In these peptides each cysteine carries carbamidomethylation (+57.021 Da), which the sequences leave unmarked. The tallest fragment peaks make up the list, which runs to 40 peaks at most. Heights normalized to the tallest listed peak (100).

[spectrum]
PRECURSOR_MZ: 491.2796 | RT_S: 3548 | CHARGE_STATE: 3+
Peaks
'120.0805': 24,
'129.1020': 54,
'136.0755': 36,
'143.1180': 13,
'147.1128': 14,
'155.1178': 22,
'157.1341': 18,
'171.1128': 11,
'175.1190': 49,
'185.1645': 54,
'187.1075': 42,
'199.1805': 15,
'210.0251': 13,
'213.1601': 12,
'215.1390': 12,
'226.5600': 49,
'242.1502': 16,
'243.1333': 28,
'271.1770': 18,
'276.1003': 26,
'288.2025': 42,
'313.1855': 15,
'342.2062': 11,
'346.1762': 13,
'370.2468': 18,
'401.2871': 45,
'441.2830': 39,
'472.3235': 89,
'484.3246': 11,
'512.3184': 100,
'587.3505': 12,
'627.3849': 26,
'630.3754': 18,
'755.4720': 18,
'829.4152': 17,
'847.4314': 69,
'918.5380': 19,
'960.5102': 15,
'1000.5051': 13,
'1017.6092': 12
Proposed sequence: KAVAAAIN(-nh3)YDALIR [moderate, 75%]
Observed mass: 1470.817 Da
Marked peaks: y1 = 175.1190, y2 = 288.2025, y3 = 401.2871, y4 = 472.3235, y5 = 587.3505, y7 = 847.4314, y8 = 960.5102, b4 = 370.2468, b5 = 441.2830, b6 = 512.3184, b10 = 1000.5051, y2-NH3 = 271.1770, y7-H2O = 829.4152, a6 = 484.3246, int. AV-CO = 143.1180, int. AV = 171.1128, int. AVA = 242.1502, int. AVAA = 313.1855, Y immonium = 136.0755

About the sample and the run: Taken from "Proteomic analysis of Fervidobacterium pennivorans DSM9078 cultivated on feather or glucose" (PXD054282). Biological source: Fervidobacterium pennivorans DSM 9078. Conditions of this sample: strain: DSM 9078; genome: CP003260. For digestion, trypsin was used. Analysis was carried out on Orbitrap Exploris 480.